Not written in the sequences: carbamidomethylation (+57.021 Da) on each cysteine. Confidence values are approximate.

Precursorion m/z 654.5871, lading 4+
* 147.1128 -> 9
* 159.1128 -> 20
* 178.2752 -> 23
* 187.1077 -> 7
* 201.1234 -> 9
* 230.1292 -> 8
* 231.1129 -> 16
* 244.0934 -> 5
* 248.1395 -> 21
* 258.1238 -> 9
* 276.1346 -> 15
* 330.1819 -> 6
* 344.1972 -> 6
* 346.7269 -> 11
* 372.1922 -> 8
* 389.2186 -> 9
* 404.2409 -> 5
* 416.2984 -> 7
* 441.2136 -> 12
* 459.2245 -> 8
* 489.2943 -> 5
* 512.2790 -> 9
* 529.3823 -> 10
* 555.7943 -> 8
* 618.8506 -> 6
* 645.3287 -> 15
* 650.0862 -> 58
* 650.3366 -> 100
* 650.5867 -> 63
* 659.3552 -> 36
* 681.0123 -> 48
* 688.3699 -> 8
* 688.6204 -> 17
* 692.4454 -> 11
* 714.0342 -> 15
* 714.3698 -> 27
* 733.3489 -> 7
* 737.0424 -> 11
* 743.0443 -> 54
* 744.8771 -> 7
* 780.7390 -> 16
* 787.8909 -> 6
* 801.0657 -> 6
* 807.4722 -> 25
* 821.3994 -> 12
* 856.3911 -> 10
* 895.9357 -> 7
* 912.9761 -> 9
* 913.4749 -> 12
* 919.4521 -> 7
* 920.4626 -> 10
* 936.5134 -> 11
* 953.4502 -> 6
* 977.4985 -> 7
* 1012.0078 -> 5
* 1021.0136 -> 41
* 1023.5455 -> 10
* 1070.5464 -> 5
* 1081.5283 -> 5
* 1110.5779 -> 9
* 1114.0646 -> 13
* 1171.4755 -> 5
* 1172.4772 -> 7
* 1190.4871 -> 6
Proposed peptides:
1. QFISVSESTRTAPTSSEDYLRLK, 0.99
Intensity explained: 76% | Bond coverage: 14 of 22 | Protein match: Breast cancer type 2 susceptibility protein (BRCA2, P51587) | Location: 3361-3383 | Order not fixed by the main ion series: Q1-F2, S8-T14, R21-L22
Marked peaks:
m/z 147.11: y1
m/z 159.11: SV-CO internal
m/z 187.11: SV internal
m/z 201.12: IS internal
m/z 248.14: a2
m/z 258.12: b2-H2O
m/z 276.13: b2
m/z 346.73: y5²⁺
m/z 372.19: b3-NH3
m/z 389.22: b3
m/z 404.24: y6²⁺
m/z 416.30: y3
m/z 459.22: b4-NH3
m/z 512.28: y8²⁺
m/z 529.38: y4
m/z 555.79: y9²⁺
m/z 645.33: b6-NH3
m/z 650.09: parent-H2O⁴⁺
m/z 650.34: parent-NH3⁴⁺
m/z 650.59: parent-NH3⁴⁺ iso1
m/z 681.01: y18³⁺
m/z 692.45: y5
m/z 714.03: y19³⁺
m/z 714.37: y19³⁺ iso1
m/z 743.04: y20³⁺
m/z 744.88: b14-NH3²⁺
m/z 780.74: y21³⁺
m/z 787.89: b15-H2O²⁺
m/z 807.47: y6
m/z 895.94: b17-H2O²⁺
m/z 912.98: y16²⁺
m/z 913.47: y16²⁺ iso1
m/z 936.51: y7
m/z 953.45: b18-H2O²⁺
m/z 977.50: y17²⁺
m/z 1012.01: y18-H2O²⁺
m/z 1021.01: y18²⁺
m/z 1023.55: y8
m/z 1070.55: y19²⁺
m/z 1110.58: y9
m/z 1114.06: y20²⁺

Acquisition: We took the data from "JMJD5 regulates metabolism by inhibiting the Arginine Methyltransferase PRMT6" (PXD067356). Species listed for the study: Homo sapiens and Mus musculus. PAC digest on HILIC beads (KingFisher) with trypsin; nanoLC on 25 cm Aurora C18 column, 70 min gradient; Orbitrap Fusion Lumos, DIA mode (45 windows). Conditions of this sample: genotype: JMJD5 wild type. The protease used was trypsin. The measurements used Orbitrap Fusion Lumos as the mass spectrometer and HCD for fragmentation.